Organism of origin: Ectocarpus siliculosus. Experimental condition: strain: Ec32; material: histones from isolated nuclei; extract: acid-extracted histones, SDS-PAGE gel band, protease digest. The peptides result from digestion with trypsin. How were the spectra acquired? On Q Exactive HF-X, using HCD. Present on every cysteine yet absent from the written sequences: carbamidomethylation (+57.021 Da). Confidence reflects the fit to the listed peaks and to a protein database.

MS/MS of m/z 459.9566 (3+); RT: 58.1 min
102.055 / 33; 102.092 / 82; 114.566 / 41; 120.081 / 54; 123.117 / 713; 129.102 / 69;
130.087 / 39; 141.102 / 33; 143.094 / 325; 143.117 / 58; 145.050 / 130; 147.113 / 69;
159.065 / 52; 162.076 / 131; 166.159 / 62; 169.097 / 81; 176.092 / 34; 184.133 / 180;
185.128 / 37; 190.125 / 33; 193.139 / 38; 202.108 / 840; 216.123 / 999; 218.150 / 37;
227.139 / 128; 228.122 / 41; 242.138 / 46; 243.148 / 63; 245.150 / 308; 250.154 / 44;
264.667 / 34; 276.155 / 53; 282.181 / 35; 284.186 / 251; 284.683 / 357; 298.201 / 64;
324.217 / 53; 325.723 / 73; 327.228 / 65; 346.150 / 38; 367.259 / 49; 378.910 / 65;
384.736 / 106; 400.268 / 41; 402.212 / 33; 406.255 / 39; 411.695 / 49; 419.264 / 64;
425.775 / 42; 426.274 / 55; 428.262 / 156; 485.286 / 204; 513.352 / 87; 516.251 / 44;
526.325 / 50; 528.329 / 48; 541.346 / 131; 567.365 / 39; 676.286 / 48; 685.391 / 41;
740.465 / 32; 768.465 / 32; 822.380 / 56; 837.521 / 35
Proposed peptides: {"RSLALPALQPLAK": "90%"}
Molecular formula: C63H112N18O16 | Calculated monoisotopic mass: 1376.8504 Da | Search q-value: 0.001 | From protein: Plastid lipid-associated protein/fibrillin conserved domain-containing protein (Esi_0161_0040, D7FLU6) | Position in protein: 247-259 | Precursor neutral mass: 1376.848 Da | Order not shown by the fragments: R1-S2, L3-A4, A7-L11
Assigned peaks: 129.10 -> y1-H2O+; 130.09 -> y1-NH3+; 147.11 -> y1+; 218.15 -> y2+; 378.91 -> y11+++; 400.27 -> a4+; 419.26 -> y8++; 428.26 -> b4+; 513.35 -> a5+; 541.35 -> b5+; 740.47 -> y7+; 837.52 -> y8+